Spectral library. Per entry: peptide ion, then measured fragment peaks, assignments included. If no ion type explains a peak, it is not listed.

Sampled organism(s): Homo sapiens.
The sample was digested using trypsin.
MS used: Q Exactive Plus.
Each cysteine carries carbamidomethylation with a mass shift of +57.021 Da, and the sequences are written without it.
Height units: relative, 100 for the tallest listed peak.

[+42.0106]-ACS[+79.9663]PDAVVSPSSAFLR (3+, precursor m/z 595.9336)
[120.080, 17] [immonium F]
[133.042, 13] [immonium C(cam)]
[175.119, 13] [y1]
[185.092, 12] [int SP]
[389.213, 21] [y7^2+]
[540.115, 10] [int CS[+79.9663]PD]
[593.339, 45] [y5]
[626.219, 14] [b6-H3PO4]
[653.164, 19] [b5]
[680.370, 97] [y6]
[777.419, 100] [y7]
[864.454, 68] [y8]
[963.525, 40] [y9]
Estimated confidence: confident

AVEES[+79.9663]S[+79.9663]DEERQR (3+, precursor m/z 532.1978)
[143.118, 100] [a2]
[171.113, 27] [b2]
[175.119, 19] [y1]
[230.142, 8] [y3^2+]
[294.663, 12] [y4^2+]
[303.178, 7] [y2]
[350.179, 7] [y5-H2O^2+]
[359.185, 38] [y5^2+]
[416.699, 12] [y6^2+]
Estimated confidence: confident

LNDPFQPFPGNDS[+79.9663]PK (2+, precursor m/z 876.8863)
[120.081, 24] [immonium F]
[129.102, 8] [y1-H2O]
[147.113, 7] [y1]
[185.092, 9] [int DP-CO]
[213.086, 10] [int DP]
[217.133, 25] [int PF-CO]
[228.133, 8] [b2]
[245.128, 24] [int PF]
[276.132, 9] [int FQ]
[326.135, 4] [b3-NH3]
[343.162, 18] [b3]
[360.155, 9] [int DPF]
[373.186, 50] [int PFQ]
[384.152, 4] [int PGND]
[411.164, 13] [y3]
[423.185, 4] [b4-NH3]
[488.216, 4] [int DPFQ]
[542.256, 4] [y5-H3PO4]
[587.282, 10] [b5]
[696.326, 59] [y7-H3PO4]
[715.337, 17] [b6]
[794.309, 59] [y7]
[940.451, 83] [y9-H3PO4]
[1038.426, 100] [y9]
Estimated confidence: confident

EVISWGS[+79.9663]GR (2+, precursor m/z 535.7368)
[159.091, 10] [immonium W]
[175.118, 6] [y1]
[201.123, 65] [a2]
[211.107, 8] [b2-H2O]
[229.118, 29] [b2]
[232.140, 8] [y2]
[246.122, 4] [int SW-CO]
[274.118, 4] [int SW]
[301.161, 2] [y3-H3PO4]
[358.182, 46] [y4-H3PO4]
[411.222, 4] [b4-H2O]
[456.159, 5] [y4]
[544.261, 40] [y5-H3PO4]
[631.293, 100] [y6-H3PO4]
[642.239, 7] [y5]
[729.268, 18] [y6]
[744.377, 52] [y7-H3PO4]
Estimated confidence: confident